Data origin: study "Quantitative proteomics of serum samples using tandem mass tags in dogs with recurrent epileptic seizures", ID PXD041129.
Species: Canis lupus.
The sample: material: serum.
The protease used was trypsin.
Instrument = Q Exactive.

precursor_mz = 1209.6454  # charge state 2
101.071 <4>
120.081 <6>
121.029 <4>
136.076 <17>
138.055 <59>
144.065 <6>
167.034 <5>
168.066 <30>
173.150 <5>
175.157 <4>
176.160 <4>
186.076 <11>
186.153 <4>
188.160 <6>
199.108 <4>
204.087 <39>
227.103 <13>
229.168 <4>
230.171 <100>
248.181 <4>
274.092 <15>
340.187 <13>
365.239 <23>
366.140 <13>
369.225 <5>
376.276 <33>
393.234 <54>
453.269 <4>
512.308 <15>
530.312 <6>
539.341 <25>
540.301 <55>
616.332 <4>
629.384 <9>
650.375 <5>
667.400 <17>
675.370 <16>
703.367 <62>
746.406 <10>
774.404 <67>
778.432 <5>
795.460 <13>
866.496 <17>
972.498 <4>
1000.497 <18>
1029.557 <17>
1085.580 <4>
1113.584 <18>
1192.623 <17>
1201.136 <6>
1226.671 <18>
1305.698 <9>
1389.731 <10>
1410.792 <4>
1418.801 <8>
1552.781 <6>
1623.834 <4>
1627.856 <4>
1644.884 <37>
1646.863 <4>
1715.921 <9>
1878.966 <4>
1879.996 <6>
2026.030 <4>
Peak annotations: y1 376.28 | y2 539.34 | y3 667.40 | y4 795.46 | y5 866.50 | y6 1029.56 | y7 1192.62 | y8 1305.70 | y9 1418.80 | y11 1644.88 | y12 1715.92 | y13 1878.97 | b1 393.23 | b2 540.30 | b3 703.37 | b4 774.40 | b6 1000.50 | b7 1113.58 | b8 1226.67 | b9 1389.73 | b10 1552.78 | b11 1623.83 | y3-17 650.38 | y4-17 778.43 | y11-17 1627.86 | a1 365.24 | a2 512.31 | a3 675.37 | a4 746.41 | a6 972.50 | p-17^2 1201.14 | internal PE-28 199.11 | internal PE 227.10 | internal PEL 340.19 | internal PELL 453.27 | internal PELLY 616.33 | Imm-Q 101.07 | Imm-F 120.08 | Imm-Y 136.08 | cleaved tag 230.17
Interpretation: [TMT6plex]-YFYAPELLYYAQQYK[TMT6plex]
Chance of being right: 99%
Molecular formula: C114[13C]8H170N20[15N]2O29
Error: +2.0 ppm
Explained intensity: 75%
Bonds covered: 13 of 14
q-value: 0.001
From protein: Albumin (ALB, P49822)
Location: 172-186
Organism: Canis lupus
Measured neutral mass: 2417.276 Da
Specificity: one end was not made by the enzyme
Order taken from the database: P5-E6